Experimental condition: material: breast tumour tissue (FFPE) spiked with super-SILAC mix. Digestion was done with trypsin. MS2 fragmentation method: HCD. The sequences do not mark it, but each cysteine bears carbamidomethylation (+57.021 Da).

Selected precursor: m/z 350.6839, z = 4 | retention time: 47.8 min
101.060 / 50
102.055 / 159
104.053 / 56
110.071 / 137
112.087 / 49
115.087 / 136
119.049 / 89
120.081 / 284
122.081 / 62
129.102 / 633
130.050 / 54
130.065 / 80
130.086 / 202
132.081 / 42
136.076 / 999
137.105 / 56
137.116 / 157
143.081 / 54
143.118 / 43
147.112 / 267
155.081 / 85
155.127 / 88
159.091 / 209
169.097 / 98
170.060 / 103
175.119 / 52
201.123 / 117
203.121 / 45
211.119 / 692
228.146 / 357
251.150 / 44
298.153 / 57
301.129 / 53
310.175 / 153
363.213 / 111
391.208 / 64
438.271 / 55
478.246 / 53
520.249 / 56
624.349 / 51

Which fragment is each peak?
y1 +K: 147.112
y2 +Y: 310.175
y3 +K: 438.271
y4 +W: 624.349
b2 +AR: 228.146
b3 +Y: 391.208
b4 +E: 520.249
y1-H2O: 129.102
y1-NH3: 130.086
b2-NH3: 211.119
a3: 363.213
AA-CO internal: 115.087
AA internal: 143.081
NW internal: 301.129
WKY internal: 478.246
E immonium: 102.055
R-NH3 immonium: 112.087
Y immonium: 136.076
W immonium: 159.091

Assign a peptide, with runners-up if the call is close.
ARYEAANWKYK, secure, 99%